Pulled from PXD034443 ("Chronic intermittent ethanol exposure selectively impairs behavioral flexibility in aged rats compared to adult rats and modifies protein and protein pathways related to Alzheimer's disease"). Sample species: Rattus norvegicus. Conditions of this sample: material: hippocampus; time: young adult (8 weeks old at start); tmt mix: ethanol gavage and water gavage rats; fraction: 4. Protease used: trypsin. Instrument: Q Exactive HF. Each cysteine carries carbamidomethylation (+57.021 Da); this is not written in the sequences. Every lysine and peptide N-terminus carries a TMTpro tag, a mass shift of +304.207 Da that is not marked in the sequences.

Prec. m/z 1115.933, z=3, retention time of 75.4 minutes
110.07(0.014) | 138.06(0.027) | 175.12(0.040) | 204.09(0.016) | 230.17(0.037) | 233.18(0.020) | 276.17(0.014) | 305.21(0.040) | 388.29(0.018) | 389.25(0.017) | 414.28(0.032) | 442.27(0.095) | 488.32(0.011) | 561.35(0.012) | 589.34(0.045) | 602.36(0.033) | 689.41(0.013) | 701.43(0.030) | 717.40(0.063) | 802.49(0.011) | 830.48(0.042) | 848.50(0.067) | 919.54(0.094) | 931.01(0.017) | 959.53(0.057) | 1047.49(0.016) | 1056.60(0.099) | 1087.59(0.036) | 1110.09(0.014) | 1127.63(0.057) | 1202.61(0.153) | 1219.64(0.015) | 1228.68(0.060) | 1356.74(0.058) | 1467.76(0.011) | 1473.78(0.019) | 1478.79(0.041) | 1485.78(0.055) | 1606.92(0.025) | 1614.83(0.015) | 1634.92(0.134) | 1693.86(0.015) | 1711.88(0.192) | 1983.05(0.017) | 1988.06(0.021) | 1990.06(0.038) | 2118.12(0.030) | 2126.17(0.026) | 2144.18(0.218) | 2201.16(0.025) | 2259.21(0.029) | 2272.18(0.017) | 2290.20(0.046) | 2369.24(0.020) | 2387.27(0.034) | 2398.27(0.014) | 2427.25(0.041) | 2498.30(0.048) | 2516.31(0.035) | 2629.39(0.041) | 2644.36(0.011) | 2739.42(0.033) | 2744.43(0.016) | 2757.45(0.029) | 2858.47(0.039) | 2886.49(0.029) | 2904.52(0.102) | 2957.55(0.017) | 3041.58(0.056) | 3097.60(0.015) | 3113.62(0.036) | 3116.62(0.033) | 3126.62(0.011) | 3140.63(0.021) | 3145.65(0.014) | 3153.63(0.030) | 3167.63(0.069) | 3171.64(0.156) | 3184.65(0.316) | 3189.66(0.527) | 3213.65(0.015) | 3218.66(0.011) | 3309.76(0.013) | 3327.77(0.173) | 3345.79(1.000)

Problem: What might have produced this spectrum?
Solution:
  HFQLEQDKPEEQTAHAFVNVLTR (high, 99%)

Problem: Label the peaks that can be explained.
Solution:
- 175.12: y1
- 276.17: y2
- 389.25: y3
- 488.32: y4
- 602.36: y5
- 701.43: y6
- 848.50: y7
- 919.54: y8
- 1056.60: y9
- 1127.63: y10
- 1228.68: y11
- 1356.74: y12
- 1485.78: y13
- 1614.83: y14
- 1711.88: y15
- 2144.18: y16
- 2259.21: y17
- 2387.27: y18
- 2516.31: y19
- 2629.39: y20
- 2757.45: y21
- 2904.52: y22
- 442.27: b1
- 589.34: b2
- 717.40: b3
- 830.48: b4
- 959.53: b5
- 1087.59: b6
- 1202.61: b7
- 1634.92: b8
- 931.01: b10^2
- 1990.06: b11
- 2118.12: b12
- 2290.20: b14
- 2427.25: b15
- 2498.30: b16
- 2744.43: b18
- 2858.47: b19
- 2957.55: b20
- 1467.76: y13-H2O
- 1693.86: y15-H2O
- 2126.17: y16-H2O
- 2369.24: y18-H2O
- 2739.42: y21-H2O
- 2886.49: y22-H2O
- 2201.16: b13-H2O
- 2272.18: b14-H2O
- 414.28: a1
- 561.35: a2
- 689.41: a3
- 802.49: a4
- 1606.92: a8
- 3345.79: precursor
- 110.07: imm H
- 305.21: intact tag

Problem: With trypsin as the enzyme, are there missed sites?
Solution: None.